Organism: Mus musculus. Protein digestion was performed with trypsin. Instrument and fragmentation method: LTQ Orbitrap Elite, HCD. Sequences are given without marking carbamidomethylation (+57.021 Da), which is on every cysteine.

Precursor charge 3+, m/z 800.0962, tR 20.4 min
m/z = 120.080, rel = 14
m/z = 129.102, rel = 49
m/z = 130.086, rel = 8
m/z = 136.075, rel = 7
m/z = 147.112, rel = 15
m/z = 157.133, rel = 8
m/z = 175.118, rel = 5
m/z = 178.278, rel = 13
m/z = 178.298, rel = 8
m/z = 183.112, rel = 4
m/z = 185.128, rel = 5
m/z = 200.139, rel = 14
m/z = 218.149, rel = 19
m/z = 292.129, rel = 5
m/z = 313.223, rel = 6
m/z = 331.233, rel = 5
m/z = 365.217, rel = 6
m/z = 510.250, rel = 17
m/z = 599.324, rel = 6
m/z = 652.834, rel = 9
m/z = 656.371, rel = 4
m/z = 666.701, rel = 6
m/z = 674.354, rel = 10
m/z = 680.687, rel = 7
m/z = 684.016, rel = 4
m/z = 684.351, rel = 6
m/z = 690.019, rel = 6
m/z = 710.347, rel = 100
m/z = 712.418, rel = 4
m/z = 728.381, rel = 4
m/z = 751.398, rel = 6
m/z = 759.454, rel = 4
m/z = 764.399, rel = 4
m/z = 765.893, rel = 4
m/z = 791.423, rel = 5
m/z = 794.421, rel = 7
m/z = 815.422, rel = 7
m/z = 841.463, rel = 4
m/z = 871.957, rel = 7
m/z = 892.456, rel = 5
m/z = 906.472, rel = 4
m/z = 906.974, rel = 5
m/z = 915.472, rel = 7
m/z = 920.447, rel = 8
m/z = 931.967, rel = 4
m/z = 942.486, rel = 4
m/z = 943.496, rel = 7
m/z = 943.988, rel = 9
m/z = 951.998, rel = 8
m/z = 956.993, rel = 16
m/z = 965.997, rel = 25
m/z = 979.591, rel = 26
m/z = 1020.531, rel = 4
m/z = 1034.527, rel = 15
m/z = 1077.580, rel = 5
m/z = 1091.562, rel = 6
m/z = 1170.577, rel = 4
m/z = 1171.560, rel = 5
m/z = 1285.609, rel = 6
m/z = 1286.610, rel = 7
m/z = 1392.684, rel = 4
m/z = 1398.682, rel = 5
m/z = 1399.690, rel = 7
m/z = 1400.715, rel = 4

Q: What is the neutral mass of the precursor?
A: 2397.267 Da, from (m/z − 1.00728) × 3.

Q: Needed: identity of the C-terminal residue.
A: K = lysine.

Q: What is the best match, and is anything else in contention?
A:
- ALTDYRAELRDDPIISTHLAK, probability 99%

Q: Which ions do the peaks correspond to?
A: 710.347 (b12^2); 129.102 (y1-H2O); 979.591 (y9); 965.997 (b17^2); 218.149 (y2); 956.993 (b17-H2O^2); 1034.527 (b18^2); 147.112 (y1); 200.139 (y2-H2O); 652.834 (b11^2); 157.133 (a2); 130.086 (y1-NH3); 920.447 (b8); 915.472 (b16^2); 136.075 (immonium Y); 794.421 (parent-NH3^3); 815.422 (b14^2); 871.957 (b15^2); 313.223 (y3-H2O); 331.233 (y3); 906.974 (b16-H2O^2 iso1); 185.128 (b2); 892.456 (a8); 656.371 (y6); 906.472 (b16-H2O^2)